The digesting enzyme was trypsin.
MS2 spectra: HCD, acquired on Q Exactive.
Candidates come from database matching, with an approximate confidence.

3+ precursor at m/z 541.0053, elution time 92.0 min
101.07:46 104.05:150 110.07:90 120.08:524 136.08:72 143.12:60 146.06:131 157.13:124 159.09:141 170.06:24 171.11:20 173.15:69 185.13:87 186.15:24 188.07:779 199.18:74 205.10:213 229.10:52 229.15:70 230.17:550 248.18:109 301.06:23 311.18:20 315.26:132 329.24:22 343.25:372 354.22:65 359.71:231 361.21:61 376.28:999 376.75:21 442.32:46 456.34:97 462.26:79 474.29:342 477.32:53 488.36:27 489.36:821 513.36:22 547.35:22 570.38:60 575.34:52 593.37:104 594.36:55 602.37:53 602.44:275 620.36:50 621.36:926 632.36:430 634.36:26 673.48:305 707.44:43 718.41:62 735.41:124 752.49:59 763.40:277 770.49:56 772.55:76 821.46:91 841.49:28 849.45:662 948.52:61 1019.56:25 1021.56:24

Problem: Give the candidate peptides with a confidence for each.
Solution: [+229.1629]-IMFPMVALLK[+229.1629]
Conf.: secure

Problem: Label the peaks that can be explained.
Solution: 376.28: y1, 489.36: y2, 602.44: y3, 673.48: y4, 772.55: y5, 343.25: b1, 474.29: b2, 621.36: b3, 718.41: b4, 849.45: b5, 948.52: b6, 1019.56: b7, 315.26: a1, 593.37: a3, 821.46: a5, 143.12: internal-VA-28, 157.13: internal-AL-28, 171.11: internal-VA, 185.13: internal-AL, 229.10: internal-PM, 104.05: immonium M, 120.08: immonium F, 230.17: whole tag

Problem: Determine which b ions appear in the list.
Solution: b1, b2, b3, b4, b5, b6 and b7.

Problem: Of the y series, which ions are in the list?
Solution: y1, y2, y3, y4 and y5.

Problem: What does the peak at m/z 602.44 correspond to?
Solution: Ion y3 is the peak at m/z 602.44: the last 3 residues (LLK), charge 1+.